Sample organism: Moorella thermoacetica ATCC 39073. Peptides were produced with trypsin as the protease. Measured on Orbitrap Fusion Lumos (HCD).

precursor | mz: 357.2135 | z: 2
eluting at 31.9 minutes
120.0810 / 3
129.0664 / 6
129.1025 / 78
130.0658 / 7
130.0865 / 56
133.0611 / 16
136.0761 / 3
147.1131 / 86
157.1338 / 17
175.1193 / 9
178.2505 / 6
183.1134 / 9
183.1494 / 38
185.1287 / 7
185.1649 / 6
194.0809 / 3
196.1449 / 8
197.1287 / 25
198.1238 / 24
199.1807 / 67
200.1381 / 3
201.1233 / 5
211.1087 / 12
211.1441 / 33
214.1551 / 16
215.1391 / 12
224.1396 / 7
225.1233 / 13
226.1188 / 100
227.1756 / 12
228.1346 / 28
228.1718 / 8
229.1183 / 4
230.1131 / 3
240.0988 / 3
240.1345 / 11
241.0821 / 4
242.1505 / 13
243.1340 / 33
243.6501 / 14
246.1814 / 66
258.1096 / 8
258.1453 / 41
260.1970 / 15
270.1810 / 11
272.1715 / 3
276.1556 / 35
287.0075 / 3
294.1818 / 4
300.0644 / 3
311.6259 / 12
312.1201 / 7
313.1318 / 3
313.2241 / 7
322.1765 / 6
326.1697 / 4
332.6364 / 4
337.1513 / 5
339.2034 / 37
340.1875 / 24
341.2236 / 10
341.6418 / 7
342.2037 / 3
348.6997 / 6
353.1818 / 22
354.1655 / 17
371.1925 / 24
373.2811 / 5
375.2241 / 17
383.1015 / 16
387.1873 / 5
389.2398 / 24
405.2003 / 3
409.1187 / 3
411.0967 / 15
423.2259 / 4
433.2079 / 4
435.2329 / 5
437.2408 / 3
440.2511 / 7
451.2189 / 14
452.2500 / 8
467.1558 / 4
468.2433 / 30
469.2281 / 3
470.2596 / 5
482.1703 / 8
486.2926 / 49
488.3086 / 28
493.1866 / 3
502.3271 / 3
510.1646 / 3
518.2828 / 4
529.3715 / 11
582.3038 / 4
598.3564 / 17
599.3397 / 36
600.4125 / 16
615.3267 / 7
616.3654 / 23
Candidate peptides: {"GPAVIEK": "moderate"}
Ions assigned: 226.1188 -> b3, 147.1131 -> y1, 129.1025 -> y1-H2O, 130.0865 -> y1-NH3, 258.1453 -> y2-H2O, 276.1556 -> y2, 488.3086 -> y4, 198.1238 -> a3, 389.2398 -> y3, 348.6997 -> prec-NH3++, 342.2037 -> internal VIE
Probably co-isolated: LAGVIIK, charge 2, m/z 357.25; its peaks: 185.1287 -> b2, 242.1505 -> b3, 260.1970 -> y2, 373.2811 -> y3, 529.3715 -> y5, 600.4125 -> y6